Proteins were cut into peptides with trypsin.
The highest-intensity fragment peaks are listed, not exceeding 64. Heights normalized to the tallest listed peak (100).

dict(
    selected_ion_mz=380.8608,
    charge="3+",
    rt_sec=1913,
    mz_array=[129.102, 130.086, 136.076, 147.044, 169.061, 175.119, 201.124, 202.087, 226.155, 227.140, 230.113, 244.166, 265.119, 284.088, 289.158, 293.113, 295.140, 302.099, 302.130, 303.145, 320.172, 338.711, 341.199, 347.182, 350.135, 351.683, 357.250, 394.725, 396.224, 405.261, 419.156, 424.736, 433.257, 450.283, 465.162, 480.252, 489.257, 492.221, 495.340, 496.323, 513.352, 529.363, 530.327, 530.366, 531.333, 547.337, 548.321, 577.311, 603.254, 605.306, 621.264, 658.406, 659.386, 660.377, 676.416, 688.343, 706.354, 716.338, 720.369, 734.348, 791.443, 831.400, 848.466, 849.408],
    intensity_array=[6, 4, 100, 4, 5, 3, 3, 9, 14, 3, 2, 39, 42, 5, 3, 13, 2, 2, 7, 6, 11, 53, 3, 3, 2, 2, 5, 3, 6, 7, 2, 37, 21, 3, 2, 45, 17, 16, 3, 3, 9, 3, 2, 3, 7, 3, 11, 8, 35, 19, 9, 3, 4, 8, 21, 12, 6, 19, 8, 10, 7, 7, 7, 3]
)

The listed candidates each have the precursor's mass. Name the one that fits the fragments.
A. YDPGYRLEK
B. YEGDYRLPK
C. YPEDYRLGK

The answer is B.

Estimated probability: 0.99
Peaks accounted for:
y2 +PK	244.166
y3 +L	357.250
y4 +R	513.352
y5 +Y	676.416
y5²⁺	338.711
y6 +D	791.443
y6²⁺	396.224
y7 +G	848.466
y7²⁺	424.736
y8²⁺ +E	489.257
b2 +YE	293.113
b3 +G	350.135
b4 +D	465.162
y1-H2O	129.102
y1-NH3	130.086
y2-H2O	226.155
y2-NH3	227.140
y4-H2O	495.340
y4-NH3	496.323
y5-NH3	659.386
y8-H2O²⁺	480.252
a2	265.119
internal EGD-H2O	284.088
internal EGD	302.099
internal YR	320.172
internal YRL	433.257
internal GDYR	492.221
imm(Y)	136.076